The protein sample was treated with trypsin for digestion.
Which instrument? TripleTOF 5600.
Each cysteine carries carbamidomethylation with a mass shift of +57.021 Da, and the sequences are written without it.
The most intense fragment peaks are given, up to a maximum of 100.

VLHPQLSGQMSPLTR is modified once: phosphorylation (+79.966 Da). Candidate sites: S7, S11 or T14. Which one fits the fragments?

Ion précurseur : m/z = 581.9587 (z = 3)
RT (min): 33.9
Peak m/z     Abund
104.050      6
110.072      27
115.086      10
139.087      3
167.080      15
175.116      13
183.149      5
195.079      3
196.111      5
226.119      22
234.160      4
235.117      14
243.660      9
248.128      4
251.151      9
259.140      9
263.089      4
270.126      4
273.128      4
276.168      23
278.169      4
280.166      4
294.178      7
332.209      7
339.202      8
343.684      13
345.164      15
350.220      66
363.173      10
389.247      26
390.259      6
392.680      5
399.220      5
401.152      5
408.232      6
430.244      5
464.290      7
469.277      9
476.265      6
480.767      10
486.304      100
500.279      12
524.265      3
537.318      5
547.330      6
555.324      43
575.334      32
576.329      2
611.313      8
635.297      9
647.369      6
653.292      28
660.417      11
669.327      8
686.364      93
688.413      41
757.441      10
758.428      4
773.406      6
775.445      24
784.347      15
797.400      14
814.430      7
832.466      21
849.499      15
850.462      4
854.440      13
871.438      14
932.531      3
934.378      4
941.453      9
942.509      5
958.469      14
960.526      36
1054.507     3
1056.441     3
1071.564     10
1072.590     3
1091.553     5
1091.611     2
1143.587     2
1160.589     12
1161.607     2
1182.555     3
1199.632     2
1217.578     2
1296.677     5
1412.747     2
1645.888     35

VLHPQLSGQMS[Phospho]PLTR, modified at S11. The assignment to S11 agrees with y2 at 276.168, y3 at 389.247 and y4 at 486.304, while the assignment to T14 does not. It is S11, and not S7, that fits y5 at 653.292, b7 at 775.445 and b9 at 960.526.

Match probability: 99%
Interpreted peaks: y1 +R 175.116, y2 +T 276.168, y3 +L 389.247, y4 +P 486.304, y4++ 243.660, y5 +S[Phospho] 653.292, y6 +M 784.347, y6++ 392.680, y9 +SGQ 1056.441, b3 +VLH 350.220, b5 +PQ 575.334, b6 +L 688.413, b7 +S 775.445, b8 +G 832.466, b9 +Q 960.526, b9++ 480.767, b10 +M 1091.553, y2-NH3 259.140, y4-NH3 469.277, y5-H3PO4 555.324, y5-H2O 635.297, y5-H3PO4++ 278.169, y6-H3PO4 686.364, y6-H3PO4++ 343.684, y7-H3PO4 814.430, y8-H3PO4 871.438, y9-H3PO4 958.469, y10-H3PO4 1071.564, y11-H3PO4 1199.632, y12-H3PO4 1296.677, b3-H2O 332.209, b7-H2O 757.441, b7-NH3 758.428, b8-NH3++ 408.232, b9-H2O 942.509, b11-H3PO4 1160.589, a6 660.417, a9 932.531, internal PQ 226.119, internal HP 235.117, internal LH 251.151, internal PQL 339.202, internal PQLSGQ 611.313, immonium H 110.072